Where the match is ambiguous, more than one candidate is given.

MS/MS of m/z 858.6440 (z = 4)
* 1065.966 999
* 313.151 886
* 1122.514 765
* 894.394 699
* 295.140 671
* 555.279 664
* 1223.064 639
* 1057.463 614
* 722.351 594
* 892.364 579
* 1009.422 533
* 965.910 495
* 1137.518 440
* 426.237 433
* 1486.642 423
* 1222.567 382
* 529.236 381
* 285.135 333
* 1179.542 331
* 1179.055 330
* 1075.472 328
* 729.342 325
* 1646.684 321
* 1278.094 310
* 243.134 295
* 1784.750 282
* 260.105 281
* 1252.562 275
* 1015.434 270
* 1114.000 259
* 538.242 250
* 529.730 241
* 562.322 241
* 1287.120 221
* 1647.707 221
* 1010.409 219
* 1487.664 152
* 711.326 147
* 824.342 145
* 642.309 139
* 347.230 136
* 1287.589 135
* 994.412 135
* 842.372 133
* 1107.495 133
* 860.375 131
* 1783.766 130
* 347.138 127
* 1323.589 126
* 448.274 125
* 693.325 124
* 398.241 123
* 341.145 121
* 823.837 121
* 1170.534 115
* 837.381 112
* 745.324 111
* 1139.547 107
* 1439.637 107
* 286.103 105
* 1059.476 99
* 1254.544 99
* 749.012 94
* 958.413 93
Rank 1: PSQLESSMQSLITVFHC[Carbamidomethyl]YADKDGDC[Carbamidomethyl]NTLSK
Chance of being right: 0.99
Formula: C144H227N39O52S3; Calculated mass: 3430.5479 Da; Precursor mass error: -0.3 ppm; Matched intensity: 81%
What each peak is: 243.134: internal LE, 260.105: internal MQ, 285.135: internal FH, 295.140: b3-H2O+, 313.151: b3+, 347.138: internal SMQ, 347.230: y3+, 398.241: a4+, 426.237: b4+, 448.274: y4+, 538.242: b5-NH3+, 555.279: b5+, 562.322: y5+, 642.309: b6+, 711.326: b7-H2O+, 722.351: y6+, 729.342: b7+, 823.837: y14++, 824.342: y14++ M+1, 837.381: y7+, 842.372: b8-H2O+, 860.375: b8+, 892.364: y15++, 894.394: y8+, 965.910: y16++, 1009.422: y9+, 1015.434: y17++, 1057.463: b10-H2O+, 1065.966: y18++, 1075.472: b10+, 1114.000: y19-NH3++, 1122.514: y19++, 1137.518: y10+, 1170.534: b11-H2O+, 1179.055: y20++, 1222.567: y21++, 1223.064: y21++ M+1, 1252.562: y11+, 1278.094: y22-NH3++, 1323.589: y12+, 1486.642: y13+, 1646.684: y14+, 1783.766: y15+

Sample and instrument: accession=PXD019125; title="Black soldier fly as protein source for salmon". The sample under study is from Salmo salar. Conditions of this sample: material: skin mucus; time: 7 weeks of feeding. The protease used was trypsin. The spectra come from Q Exactive, and fragmentation was by HCD.